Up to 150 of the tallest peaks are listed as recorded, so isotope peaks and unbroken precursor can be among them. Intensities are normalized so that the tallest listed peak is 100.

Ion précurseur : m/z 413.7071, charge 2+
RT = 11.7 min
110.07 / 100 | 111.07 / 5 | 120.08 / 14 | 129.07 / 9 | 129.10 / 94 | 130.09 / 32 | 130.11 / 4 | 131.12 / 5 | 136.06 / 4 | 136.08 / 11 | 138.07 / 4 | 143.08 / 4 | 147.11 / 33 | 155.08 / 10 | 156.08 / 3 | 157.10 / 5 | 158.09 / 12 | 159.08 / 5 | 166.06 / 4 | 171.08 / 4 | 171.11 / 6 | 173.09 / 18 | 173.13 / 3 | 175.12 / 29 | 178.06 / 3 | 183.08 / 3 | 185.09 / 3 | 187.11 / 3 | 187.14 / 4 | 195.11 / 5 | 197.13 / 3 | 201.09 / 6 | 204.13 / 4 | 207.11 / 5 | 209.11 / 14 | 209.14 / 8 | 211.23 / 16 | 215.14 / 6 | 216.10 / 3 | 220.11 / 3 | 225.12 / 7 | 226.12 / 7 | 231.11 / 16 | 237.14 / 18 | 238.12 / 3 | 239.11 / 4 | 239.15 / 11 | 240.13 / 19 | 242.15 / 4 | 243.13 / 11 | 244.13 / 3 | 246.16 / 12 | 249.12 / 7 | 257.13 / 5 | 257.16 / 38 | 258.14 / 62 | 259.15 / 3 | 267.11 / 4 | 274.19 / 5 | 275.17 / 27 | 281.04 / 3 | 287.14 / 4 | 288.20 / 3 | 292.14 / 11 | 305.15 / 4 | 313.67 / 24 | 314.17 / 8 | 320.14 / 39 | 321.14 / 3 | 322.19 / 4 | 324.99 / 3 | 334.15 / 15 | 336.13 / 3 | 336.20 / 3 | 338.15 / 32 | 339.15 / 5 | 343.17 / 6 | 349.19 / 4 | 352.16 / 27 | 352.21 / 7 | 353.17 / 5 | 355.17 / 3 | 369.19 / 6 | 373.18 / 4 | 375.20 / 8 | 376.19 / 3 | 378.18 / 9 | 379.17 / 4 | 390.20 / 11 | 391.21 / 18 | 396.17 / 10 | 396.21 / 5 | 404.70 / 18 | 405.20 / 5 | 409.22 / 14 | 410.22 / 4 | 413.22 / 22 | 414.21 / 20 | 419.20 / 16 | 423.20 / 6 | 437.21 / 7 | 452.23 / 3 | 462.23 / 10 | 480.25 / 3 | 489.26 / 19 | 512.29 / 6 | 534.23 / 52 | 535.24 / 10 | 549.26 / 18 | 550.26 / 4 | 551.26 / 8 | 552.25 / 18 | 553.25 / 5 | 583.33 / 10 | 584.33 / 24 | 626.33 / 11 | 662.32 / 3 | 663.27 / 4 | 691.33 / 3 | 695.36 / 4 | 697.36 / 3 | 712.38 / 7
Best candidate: EAHVDQK
Probability: 99%
Other candidates: none found
PTMs: none
Chemical formula: C34H55N11O13
Calculated monoisotopic mass: 825.3981 Da
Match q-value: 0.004
Protein match: Glutamine amidotransferase-like class 1 domain-containing protein 3, mitochondrial (GATD3, P0DPI2)
Location: 227-233
Species: Homo sapiens
Peak labels: {"110.07": "imm. H", "129.10": "y1-H2O", "258.14": "y2-NH3", "534.23": "b5-H2O", "320.14": "b3-H2O", "257.16": "y2-H2O", "147.11": "y1", "338.15": "b3", "130.09": "y1-NH3", "275.17": "y2", "352.16": "int. HVD", "313.67": "y5++", "489.26": "y4", "237.14": "int. HV", "173.09": "a2", "552.25": "b5", "404.70": "parent-H2O++", "419.20": "b4-H2O", "209.11": "int. AH", "409.22": "a4", "390.20": "y3", "626.33": "y5", "535.24": "b5-H2O 13C", "314.17": "y5++ 13C", "209.14": "int. HV-CO", "437.21": "b4", "201.09": "b2", "423.20": "int. AHVD", "553.25": "b5 13C", "339.15": "b3 13C", "353.17": "int. HVD 13C", "111.07": "imm. H 13C", "405.20": "parent-H2O++ 13C", "663.27": "b6-NH3", "410.22": "a4 13C", "130.11": "y1-H2O 13C", "349.19": "y6++", "305.15": "y5-NH3++", "183.08": "b2-H2O", "697.36": "y6", "321.14": "b3-H2O 13C", "259.15": "y2-NH3 13C"}

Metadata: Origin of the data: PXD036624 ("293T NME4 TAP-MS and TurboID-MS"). The analysed material came from Homo sapiens. Conditions of this sample: strain: HEK293T; material: cells; treatment: bait: NME4. Proteolysis was carried out with trypsin. Instrument: Q Exactive HF; fragmentation: HCD.